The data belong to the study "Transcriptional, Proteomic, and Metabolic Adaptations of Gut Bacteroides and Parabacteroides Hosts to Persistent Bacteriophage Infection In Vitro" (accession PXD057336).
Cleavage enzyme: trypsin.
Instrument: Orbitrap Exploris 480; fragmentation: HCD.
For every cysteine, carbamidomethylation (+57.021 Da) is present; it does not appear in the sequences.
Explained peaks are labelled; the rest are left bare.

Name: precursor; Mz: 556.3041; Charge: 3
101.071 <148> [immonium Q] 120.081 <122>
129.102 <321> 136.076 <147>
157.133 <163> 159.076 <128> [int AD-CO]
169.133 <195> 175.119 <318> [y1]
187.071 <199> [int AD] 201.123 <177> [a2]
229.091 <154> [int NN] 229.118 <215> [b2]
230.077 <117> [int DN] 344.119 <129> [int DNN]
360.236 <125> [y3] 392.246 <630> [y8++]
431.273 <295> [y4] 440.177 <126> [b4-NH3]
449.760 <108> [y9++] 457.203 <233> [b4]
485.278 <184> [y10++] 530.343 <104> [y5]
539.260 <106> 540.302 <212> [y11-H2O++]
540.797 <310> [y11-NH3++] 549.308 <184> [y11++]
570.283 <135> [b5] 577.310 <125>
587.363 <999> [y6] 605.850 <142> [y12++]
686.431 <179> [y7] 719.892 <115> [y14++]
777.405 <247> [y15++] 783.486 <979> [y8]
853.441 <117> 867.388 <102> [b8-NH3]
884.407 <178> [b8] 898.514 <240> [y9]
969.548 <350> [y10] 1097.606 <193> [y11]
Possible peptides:
- IDNNLQADPVGVAGKR (90%)
Modified residues: none
Calculated mass: 1665.8798 Da
Precursor mass error: +6.4 ppm
Taxon: Bacteroides intestinalis
Order not fixed by the main ion series: G14-K15